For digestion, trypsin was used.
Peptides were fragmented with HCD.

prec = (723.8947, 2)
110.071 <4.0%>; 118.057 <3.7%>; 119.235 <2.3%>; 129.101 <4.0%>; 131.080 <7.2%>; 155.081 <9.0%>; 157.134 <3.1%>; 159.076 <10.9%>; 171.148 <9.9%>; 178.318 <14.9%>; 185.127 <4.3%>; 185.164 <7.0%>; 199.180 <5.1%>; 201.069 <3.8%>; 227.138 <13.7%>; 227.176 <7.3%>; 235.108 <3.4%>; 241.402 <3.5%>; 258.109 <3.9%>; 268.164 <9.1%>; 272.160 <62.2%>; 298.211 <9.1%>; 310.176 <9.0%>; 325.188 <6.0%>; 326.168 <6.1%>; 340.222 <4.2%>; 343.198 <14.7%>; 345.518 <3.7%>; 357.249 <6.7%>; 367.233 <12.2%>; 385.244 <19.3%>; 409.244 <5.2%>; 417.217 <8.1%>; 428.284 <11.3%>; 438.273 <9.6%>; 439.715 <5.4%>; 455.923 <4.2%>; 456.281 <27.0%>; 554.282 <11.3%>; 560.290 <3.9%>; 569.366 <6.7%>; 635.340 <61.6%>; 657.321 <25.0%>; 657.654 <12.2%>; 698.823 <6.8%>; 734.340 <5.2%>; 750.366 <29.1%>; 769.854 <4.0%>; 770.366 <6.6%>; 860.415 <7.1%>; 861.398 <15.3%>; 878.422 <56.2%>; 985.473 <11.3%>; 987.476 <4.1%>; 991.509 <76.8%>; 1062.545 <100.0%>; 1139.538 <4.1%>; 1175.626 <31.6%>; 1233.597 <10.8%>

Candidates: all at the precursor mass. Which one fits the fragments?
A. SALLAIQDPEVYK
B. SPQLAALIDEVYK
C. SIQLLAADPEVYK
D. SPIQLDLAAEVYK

A, peptide SALLAIQDPEVYK. Count of matched b and y ions: 14 for A, 2 for B, 4 for C and 2 for D.

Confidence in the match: 99%
Ions assigned:
| m/z | ion |
|---|---|
| 129.101 | y(1)-H2O |
| 131.080 | a(2) |
| 157.134 | internal AL-CO |
| 159.076 | b(2) |
| 185.127 | internal AL |
| 199.180 | internal LL-CO |
| 227.176 | internal LL |
| 272.160 | b(3) |
| 298.211 | internal ALL |
| 310.176 | y(2) |
| 357.249 | a(4) |
| 367.233 | b(4)-H2O |
| 385.244 | b(4) |
| 409.244 | y(3) |
| 428.284 | a(5) |
| 438.273 | b(5)-H2O |
| 439.715 | y(7) 2+ |
| 456.281 | b(5) |
| 569.366 | b(6) |
| 635.340 | y(5) |
| 750.366 | y(6) |
| 860.415 | y(7)-H2O |
| 861.398 | y(7)-NH3 |
| 878.422 | y(7) |
| 991.509 | y(8) |
| 1062.545 | y(9) |
| 1175.626 | y(10) |